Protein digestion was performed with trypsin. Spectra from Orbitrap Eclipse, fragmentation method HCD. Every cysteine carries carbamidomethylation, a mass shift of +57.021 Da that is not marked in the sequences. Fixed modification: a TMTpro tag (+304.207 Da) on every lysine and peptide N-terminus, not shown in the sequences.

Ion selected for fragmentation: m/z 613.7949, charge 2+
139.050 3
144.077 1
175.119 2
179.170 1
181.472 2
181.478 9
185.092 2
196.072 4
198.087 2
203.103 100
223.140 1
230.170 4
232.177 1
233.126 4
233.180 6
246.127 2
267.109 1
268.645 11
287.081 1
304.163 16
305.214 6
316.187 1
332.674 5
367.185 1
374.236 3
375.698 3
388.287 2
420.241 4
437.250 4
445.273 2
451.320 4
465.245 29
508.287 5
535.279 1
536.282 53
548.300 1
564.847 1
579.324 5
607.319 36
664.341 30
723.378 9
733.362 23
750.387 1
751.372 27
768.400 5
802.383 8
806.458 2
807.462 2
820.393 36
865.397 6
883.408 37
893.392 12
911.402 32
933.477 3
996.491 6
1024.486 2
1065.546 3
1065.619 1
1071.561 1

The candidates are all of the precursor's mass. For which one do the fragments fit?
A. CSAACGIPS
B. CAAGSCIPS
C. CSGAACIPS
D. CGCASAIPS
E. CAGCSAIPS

Option B: CAAGSCIPS. b and y ions matched in the spectrum: 5 for A, 9 for B, 6 for C, 5 for D and 6 for E.

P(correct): 99%
Fragment annotation:
  203.10 y2
  316.19 y3
  465.25 b1
  536.28 b2
  607.32 b3
  664.34 b4
  751.37 b5
  911.40 b6
  1024.49 b7
  185.09 y2-H2O
  733.36 b5-H2O
  893.39 b6-H2O
  437.25 a1
  508.29 a2
  579.32 a3
  723.38 a5
  883.41 a6
  996.49 a7
  305.21 intact tag